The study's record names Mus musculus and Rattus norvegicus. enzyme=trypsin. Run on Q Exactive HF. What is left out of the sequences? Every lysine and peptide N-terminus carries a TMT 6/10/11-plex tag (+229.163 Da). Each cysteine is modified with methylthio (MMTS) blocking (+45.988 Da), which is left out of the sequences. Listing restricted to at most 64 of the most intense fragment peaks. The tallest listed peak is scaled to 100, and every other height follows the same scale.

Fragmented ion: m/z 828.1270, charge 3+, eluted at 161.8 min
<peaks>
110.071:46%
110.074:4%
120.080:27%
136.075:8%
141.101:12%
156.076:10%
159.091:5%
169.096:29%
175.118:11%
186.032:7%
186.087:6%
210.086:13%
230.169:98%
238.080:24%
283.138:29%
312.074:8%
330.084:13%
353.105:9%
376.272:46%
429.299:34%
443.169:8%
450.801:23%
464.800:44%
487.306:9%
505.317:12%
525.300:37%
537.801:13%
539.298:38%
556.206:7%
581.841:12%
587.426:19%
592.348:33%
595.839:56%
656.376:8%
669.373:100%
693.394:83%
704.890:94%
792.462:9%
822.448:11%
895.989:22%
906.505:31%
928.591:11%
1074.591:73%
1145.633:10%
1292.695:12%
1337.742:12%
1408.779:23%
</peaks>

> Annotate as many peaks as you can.
y1 +K: 376.272
y2 +E: 505.317
y3 +S: 592.348
y4 +T: 693.394
y5 +V: 792.462
y6 +N: 906.505
y8 +PA: 1074.591
y8²⁺: 537.801
y9 +A: 1145.633
y10 +F: 1292.695
b1 +K: 587.426
b5: 928.591
b5²⁺: 464.800
b6²⁺ +C: 539.298
b7²⁺ +I: 595.839
b8 +F: 1337.742
b8²⁺: 669.373
b9 +A: 1408.779
b9²⁺: 704.890
y2-H2O: 487.306
prec-NH3³⁺: 822.448
int AP-CO: 141.101
int AP: 169.096
int AN: 186.087
int PAN: 283.138
imm(F): 120.080
cleaved tag: 230.169

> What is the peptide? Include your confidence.
1. KLGGNCIFAPANVTSEK [99%]